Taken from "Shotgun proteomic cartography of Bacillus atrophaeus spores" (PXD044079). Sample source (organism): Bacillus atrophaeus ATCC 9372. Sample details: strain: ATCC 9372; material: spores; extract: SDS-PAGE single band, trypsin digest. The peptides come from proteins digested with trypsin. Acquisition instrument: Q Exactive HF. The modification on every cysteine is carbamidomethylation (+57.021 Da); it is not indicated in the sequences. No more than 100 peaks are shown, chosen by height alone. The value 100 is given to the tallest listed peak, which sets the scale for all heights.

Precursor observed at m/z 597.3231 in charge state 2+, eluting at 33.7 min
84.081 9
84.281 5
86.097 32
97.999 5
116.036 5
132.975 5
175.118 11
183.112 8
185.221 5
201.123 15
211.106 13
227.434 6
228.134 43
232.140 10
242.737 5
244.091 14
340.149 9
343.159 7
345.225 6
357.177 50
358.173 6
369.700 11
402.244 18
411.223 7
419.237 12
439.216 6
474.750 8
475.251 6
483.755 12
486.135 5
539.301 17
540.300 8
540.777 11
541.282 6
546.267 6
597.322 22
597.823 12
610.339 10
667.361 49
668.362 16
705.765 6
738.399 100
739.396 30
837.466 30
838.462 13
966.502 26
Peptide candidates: {"LNEVAGAHGIGR": "confident, 99%"}
Modified residues: none
Molecular formula: C50H84N18O16
Calculated mass: 1192.6313 Da
Bonds covered: 11 of 11
Protein match: Argininosuccinate synthase (argG, A0ABM5LZZ9)
Position in protein: 244-255
Species: Bacillus atrophaeus
Interpreted peaks: imm. L/I = 86.097, y1 = 175.118, b2-NH3 = 211.106, b2 = 228.134, y2 = 232.140, internal NE = 244.091, b3-NH3 = 340.149, internal NEV = 343.159, y3 = 345.225, b3 = 357.177, y8++ = 369.700, y4 = 402.244, y9++ = 419.237, b4-NH3 = 439.216, y10-H2O++ = 474.750, y10-H2O++ isotope = 475.251, y10++ = 483.755, y5 = 539.301, y5 isotope = 540.300, y11++ = 540.777, y11++ isotope = 541.282, precursor++ = 597.322, precursor++ isotope = 597.823, y6 = 610.339, y7 = 667.361, y7 isotope = 668.362, y8 = 738.399, y8 isotope = 739.396, y9 = 837.466, y9 isotope = 838.462, y10 = 966.502